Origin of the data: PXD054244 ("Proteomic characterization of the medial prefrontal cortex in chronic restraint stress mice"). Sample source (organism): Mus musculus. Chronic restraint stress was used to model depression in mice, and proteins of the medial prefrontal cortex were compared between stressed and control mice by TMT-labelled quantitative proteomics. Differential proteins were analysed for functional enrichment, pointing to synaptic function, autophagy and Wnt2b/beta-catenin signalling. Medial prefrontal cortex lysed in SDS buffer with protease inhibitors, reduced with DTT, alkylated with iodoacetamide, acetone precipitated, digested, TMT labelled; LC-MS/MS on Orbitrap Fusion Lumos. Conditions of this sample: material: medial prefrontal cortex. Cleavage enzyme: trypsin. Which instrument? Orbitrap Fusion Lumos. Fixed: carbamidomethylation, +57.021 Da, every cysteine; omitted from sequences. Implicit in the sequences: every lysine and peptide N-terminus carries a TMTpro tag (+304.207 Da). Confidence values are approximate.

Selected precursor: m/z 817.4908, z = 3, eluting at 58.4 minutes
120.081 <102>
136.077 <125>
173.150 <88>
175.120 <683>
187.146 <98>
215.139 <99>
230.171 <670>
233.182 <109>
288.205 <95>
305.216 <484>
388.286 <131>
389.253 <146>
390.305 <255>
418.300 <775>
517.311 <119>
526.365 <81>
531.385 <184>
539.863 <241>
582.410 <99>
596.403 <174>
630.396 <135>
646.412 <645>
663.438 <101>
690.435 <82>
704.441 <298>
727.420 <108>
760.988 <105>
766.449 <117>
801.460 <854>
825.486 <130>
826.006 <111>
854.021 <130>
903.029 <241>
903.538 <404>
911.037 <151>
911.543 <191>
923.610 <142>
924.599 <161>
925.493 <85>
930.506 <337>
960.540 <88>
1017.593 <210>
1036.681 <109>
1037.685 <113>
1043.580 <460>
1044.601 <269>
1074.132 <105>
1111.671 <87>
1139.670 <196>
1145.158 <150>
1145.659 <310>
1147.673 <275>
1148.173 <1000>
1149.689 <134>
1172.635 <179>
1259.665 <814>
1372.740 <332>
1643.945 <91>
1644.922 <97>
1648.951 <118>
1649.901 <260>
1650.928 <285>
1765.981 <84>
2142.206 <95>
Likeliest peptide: LLDKISELEGNLQTLR
Reliability: secure, 99%
Mass error: +4.3 ppm
Share of listed intensity explained: 58%
Cleavages seen: 15 of 15
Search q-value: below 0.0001
Organism: Mus musculus
Observed mass: 2449.451 Da
Order taken from the database: none
Labelled peaks:
  175.120 y1
  288.205 y2
  389.253 y3
  517.311 y4
  630.396 y5
  801.460 y7
  930.506 y8
  1043.580 y9
  1172.635 y10
  1259.665 y11
  1372.740 y12
  903.029 y13²⁺
  960.540 y14²⁺
  418.300 b1
  531.385 b2
  646.412 b3
  539.863 b4²⁺
  596.403 b5²⁺
  704.441 b7²⁺
  760.988 b8²⁺
  854.021 b10²⁺
  911.037 b11²⁺
  390.305 a1
  187.146 internal-TL-CO
  215.139 internal-TL
  305.216 cleaved tag
  903.538 y13²⁺+i
  911.543 b11²⁺+i